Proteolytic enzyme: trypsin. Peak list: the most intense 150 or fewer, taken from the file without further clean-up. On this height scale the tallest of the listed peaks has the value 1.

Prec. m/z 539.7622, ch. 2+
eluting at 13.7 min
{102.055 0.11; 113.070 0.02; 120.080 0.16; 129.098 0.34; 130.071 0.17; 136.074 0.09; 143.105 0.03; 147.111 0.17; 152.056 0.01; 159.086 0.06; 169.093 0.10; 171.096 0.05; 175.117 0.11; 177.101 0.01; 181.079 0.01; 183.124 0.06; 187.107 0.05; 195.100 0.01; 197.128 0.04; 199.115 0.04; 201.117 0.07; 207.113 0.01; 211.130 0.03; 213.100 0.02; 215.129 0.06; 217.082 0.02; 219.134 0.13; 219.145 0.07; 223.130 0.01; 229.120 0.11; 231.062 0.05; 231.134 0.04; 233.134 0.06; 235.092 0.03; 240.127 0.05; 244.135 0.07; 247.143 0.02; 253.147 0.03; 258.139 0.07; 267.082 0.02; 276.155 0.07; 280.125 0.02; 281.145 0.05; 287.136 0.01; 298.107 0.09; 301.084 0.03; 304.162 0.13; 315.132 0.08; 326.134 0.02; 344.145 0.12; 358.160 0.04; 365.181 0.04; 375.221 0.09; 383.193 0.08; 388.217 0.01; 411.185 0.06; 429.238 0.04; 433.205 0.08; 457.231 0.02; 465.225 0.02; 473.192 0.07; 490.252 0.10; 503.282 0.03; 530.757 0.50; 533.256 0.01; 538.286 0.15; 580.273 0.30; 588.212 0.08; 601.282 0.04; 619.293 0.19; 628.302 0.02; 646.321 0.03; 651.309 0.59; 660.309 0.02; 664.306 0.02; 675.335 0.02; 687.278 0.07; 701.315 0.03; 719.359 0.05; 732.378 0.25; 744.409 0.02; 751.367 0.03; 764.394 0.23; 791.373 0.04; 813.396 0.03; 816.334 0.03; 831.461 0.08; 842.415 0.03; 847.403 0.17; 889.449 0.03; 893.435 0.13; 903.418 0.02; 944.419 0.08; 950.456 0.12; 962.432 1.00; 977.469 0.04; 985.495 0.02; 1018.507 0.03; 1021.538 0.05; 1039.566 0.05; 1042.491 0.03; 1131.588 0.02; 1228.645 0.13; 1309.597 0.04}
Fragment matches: 175.12 -> y1 +R | 304.16 -> y2 +E | 433.21 -> y3 +E | 580.27 -> y4 +F | 651.31 -> y5 +A | 764.39 -> y6 +I | 893.44 -> y7 +E | 950.46 -> y8 +G | 315.13 -> b3 +QGE | 646.32 -> b6 +IAF | 411.19 -> b4-NH3 | 287.14 -> a3 | 530.76 -> p-H2O 2+ | 102.06 -> imm E | 120.08 -> imm F
Ranking:
1) QGEIAFEER 99%
Elemental formula: C46H71N13O17; Monoisotopic mass: 1077.5091 Da; Mass error: +0.7 ppm; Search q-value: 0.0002; Precursor neutral mass: 1077.510 Da; Order not shown by the fragments: none